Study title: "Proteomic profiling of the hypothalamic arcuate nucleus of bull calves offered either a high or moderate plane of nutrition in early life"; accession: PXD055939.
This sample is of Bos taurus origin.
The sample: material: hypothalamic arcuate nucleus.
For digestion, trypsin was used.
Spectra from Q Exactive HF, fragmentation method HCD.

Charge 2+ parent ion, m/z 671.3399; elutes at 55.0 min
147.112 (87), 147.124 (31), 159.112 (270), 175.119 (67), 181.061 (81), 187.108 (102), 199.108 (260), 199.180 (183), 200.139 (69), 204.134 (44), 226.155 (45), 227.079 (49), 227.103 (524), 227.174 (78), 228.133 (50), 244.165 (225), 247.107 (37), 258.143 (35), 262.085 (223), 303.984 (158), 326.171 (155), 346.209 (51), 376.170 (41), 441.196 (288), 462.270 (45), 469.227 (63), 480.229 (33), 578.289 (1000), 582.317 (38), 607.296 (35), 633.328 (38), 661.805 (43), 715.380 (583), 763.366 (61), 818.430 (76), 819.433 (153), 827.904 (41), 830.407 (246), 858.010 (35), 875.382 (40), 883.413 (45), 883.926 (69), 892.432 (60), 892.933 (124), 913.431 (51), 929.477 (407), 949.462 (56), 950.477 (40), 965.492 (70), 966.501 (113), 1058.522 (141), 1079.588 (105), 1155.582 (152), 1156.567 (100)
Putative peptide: SVPEVDPAATMPK
Est. probability: 99%
Modified residues: none | Theoretical neutral mass: 1340.6646 Da | Explained intensity: 61% | Bonds covered: 7 of 12 | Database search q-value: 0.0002 | Species: Bos taurus | Measured neutral mass: 1340.665 Da | Residues whose order the peaks leave open: S1-V2, P7-M11
Matched peaks:
147.112  y1 +K
244.165  y2 +P
715.380  y7
830.407  y8 +D
929.477  y9 +V
1058.522  y10 +E
578.289  y11^2 +P
187.108  b2 +SV
226.155  y2-H2O
949.462  b10-H2O
159.112  a2
199.108  PE-CO internal
227.103  PE internal
326.171  VPE internal
441.196  PEVD internal